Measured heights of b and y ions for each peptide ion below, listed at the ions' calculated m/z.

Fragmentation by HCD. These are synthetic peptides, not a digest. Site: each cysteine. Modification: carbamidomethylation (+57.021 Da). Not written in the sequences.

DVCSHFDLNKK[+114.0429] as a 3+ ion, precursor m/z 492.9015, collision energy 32
215.10 21 b2
261.16 32 y1
389.25 16 y2
503.29 18 y3
508.27 48 y7++
551.79 16 y8++
616.38 13 y4
631.80 100 y9++
681.34 6 y10++
731.40 23 y5
861.32 6 b7
878.47 38 y6
1015.53 10 y7

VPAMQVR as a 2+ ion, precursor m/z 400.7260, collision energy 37
175.12 19 y1
197.13 4 b2
274.19 4 y2
351.19 8 y6++
402.25 11 y3
527.26 2 b5
533.29 49 y4
604.32 100 y5
701.38 24 y6

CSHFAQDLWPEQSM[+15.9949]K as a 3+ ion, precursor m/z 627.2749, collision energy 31
147.11 5 y1
294.15 4 y2
366.15 1 b6++
368.17 48 y6++
381.18 5 y3
385.13 8 b3
423.66 17 b7++
461.21 2 y7++
480.21 2 b8++
509.24 8 y4
532.20 12 b4
573.25 9 b9++
603.23 11 b5
638.28 8 y5
731.29 7 b6
735.33 100 y6
846.32 54 b7
921.41 8 y7
959.40 57 b8
1145.48 6 b9

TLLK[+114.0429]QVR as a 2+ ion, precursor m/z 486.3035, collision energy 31
175.12 10 y1
215.14 32 b2
274.19 6 y2
322.70 1 y4++
328.22 2 b3
379.24 22 y5++
402.25 20 y3
435.78 7 y6++
570.36 1 b4
644.38 52 y4
757.47 100 y5
870.55 5 y6

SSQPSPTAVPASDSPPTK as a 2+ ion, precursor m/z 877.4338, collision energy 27
175.07 2 b2
303.13 7 b3
345.21 1 y3
400.18 2 b4
442.27 12 y4
487.21 5 b5
529.30 13 y5
535.28 3 y11++
634.33 34 y13++
644.33 1 y6
677.85 3 y14++
685.32 2 b7
726.37 74 y15++
731.36 3 y7
756.35 4 b8
790.40 5 y16++
802.39 2 y8
855.42 12 b9
899.45 100 y9
998.52 17 y10
1069.55 10 y11
1170.60 3 y12
1267.65 44 y13
1354.68 8 y14
1451.74 38 y15

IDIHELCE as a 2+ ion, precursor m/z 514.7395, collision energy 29
148.06 57 y1
229.12 20 b2
304.66 4 b5++
308.09 48 y2
479.26 9 b4
608.30 100 b5
687.28 6 y5
721.39 71 b6
800.36 17 y6
881.42 29 b7
915.39 39 y7

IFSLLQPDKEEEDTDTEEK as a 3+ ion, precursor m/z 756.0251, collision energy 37
147.11 47 y1
203.10 7 y3++
261.16 100 b2
276.16 70 y2
348.19 88 b3
405.20 22 y3
461.28 23 b4
506.25 80 y4
574.36 3 b5
621.27 30 y5
676.79 17 y11++
722.32 60 y6
734.30 10 y12++
782.83 35 y13++
837.35 42 y7
903.40 2 y15++
966.39 30 y8
1003.46 5 y17++
1076.99 3 y18++
1095.43 37 y9
1224.47 33 y10
1352.57 15 y11
1467.60 10 y12
1564.65 53 y13

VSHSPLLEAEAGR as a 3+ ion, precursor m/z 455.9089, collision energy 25
175.12 4 y1
216.61 1 y4++
232.14 17 y2
252.13 12 y5++
254.63 2 b5++
303.18 47 y3
311.17 5 b6++
316.65 3 y6++
324.17 3 b3
367.71 7 b7++
373.20 7 y7++
411.20 12 b4
432.22 59 y4
467.75 6 b9++
503.26 100 y5
508.25 4 b5
532.27 1 b10++
621.34 68 b6
632.30 77 y6
734.42 27 b7
745.38 14 y7
863.46 18 b8
934.50 6 b9

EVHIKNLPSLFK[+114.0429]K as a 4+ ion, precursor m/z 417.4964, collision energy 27
147.11 8 y1
229.12 3 b2
268.66 5 y3++
278.50 1 y6+++
325.21 1 y4++
366.18 10 b3
389.25 39 y2
417.25 100 y6++
417.75 41 b7++
466.27 2 b8++
509.79 20 b9++
513.31 3 y12+++
536.32 55 y3
566.33 6 b10++
607.36 6 b5
639.86 1 b11++
649.40 15 y4
651.40 1 y10++
721.40 5 b6
736.44 22 y5
833.49 5 y6
834.48 8 b7

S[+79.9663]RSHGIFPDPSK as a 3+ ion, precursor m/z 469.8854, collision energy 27
147.11 15 y1
234.14 12 y2
272.14 10 y5++
274.60 5 b4++
303.11 17 b5++
331.20 100 y3
359.66 14 b6++
433.19 9 b7++
446.22 5 y4
539.23 11 b9++
542.77 1 y10++
543.28 50 y5
548.20 3 b4
605.22 11 b5
690.35 33 y6
718.30 9 b6
803.43 2 y7
860.45 4 y8
865.37 6 b7

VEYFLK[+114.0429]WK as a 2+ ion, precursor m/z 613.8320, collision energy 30
147.11 7 y1
229.12 83 b2
333.19 21 y2
392.18 18 b3
418.24 2 y5++
499.78 13 y6++
539.25 4 b4
564.30 2 y7++
575.33 44 y3
652.33 1 b5
688.41 52 y4
835.48 56 y5
998.55 100 y6
1080.55 1 b7
1127.59 20 y7